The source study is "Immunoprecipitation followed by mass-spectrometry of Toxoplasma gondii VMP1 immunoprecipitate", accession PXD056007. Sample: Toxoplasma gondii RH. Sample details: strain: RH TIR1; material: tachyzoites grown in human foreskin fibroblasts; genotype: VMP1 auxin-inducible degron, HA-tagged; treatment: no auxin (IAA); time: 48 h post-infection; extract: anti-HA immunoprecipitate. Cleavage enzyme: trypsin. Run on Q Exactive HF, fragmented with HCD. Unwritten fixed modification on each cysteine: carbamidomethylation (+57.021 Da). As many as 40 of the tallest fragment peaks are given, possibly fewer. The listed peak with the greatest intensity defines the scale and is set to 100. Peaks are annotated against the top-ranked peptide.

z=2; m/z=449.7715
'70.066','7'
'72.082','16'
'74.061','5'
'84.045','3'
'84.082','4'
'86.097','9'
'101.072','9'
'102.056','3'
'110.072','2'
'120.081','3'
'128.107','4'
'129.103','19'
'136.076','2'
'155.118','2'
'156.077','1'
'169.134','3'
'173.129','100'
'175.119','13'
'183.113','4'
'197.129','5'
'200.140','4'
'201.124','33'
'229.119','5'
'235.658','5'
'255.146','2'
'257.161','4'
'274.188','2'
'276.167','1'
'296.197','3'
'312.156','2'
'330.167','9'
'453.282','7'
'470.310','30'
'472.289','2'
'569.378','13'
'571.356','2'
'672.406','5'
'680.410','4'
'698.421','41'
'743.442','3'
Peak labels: immonium P = 70.066, immonium V = 72.082, a1 = 74.061, immonium E-H2O = 84.045, immonium E = 102.056, internal-VP-CO = 169.134, a2 = 173.129, y1 = 175.119, b2-H2O = 183.113, internal-VP = 197.129, b2 = 201.124, internal-VE = 229.119, y4++ = 235.658, y2-NH3 = 257.161, y2 = 274.188, internal-VPV = 296.197, b3-H2O = 312.156, b3 = 330.167, y4-NH3 = 453.282, y4 = 470.310, y5 = 569.378, y6-H2O = 680.410, y6 = 698.421
ID: TVEVPVVR
Assignment confidence: very high, 99%
Modifications: none | Molecular formula: C40H71N11O12 | Share of listed intensity explained: 81% | Bond coverage: 5 of 7 | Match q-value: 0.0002